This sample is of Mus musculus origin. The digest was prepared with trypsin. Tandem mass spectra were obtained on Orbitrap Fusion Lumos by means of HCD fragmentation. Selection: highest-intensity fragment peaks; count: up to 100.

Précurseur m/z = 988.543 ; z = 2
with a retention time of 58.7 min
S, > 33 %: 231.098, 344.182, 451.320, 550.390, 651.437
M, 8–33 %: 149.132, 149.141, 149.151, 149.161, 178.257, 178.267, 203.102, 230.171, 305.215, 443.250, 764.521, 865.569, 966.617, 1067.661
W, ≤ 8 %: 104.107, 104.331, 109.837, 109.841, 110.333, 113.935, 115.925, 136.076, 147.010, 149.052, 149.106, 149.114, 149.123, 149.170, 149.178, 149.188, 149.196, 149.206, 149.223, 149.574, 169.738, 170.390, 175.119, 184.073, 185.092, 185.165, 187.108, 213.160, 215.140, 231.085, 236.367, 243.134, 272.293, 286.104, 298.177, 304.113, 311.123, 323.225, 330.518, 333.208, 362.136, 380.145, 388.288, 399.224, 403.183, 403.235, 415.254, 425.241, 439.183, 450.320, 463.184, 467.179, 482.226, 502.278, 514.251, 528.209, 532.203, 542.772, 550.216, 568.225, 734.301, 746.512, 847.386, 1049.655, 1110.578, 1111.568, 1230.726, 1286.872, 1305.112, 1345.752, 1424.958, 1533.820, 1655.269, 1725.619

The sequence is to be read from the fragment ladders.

A precursor at m/z 988.543 with charge 2+ means a neutral mass of 1975.071 Da.

y series (read from the C-terminus; start 19.018, water plus a proton):
y1 451.320: +432.302 = K(+304.21)
y2 550.390: +99.070 = V
y3 651.437: +101.047 = T
y4 764.521: +113.084 = L/I
y5 865.569: +101.048 = T
y6 966.617: +101.048 = T
y7 1067.661: +101.044 = T
y8 1230.726: +163.065 = Y
y9 1345.752: +115.026 = D
Delta mass, final y ion to intact peptide (MH+): 630.33 = a gap of unknown composition

b ladder, read from the N-terminal end, beginning with a proton (1.007):
b2 231.098: +230.091 = perhaps E + T, or M + V (order unknown)
b3 344.182: +113.084 = L/I
b4 443.250: +99.068 = V

Across the two ladders, b 443.250 to the complement of y 1345.752: 188.08 = perhaps S + T (order unknown)

Sequence with mass gaps: [gap 230.091]LV[gap 188.08]DYTTTLTVK[TMTpro]. L stands for leucine or isoleucine, which have the same mass.

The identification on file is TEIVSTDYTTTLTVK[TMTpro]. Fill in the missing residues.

TE accounts for the 230.091 gap (calc. 230.090).
ST accounts for the 188.08 gap (calc. 188.080).
Calculated mass 1975.069 Da; observed 1975.071 Da.

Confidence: almost certain, 99%
Identified fragments: 231.10 b2 | 451.32 y1 | 651.44 y3 | 344.18 b3 | 550.39 y2 | 764.52 y4 | 203.10 a2 | 966.62 y6 | 865.57 y5 | 1067.66 y7 | 443.25 b4 | 305.22 whole tag | 1230.73 y8 | 185.17 int IV-28 | 304.11 int STD | 1345.75 y9 | 213.16 int IV | 403.18 int VSTD | 1049.66 y7-18 | 136.08 immonium Y | 286.10 int STD-18 | 746.51 y4-18 | 380.15 int TDY | 362.14 int TDY-18 | 187.11 int VS | 467.18 int STDY | 415.25 a4 | 243.13 int EI | 425.24 b4-18 | 215.14 int TL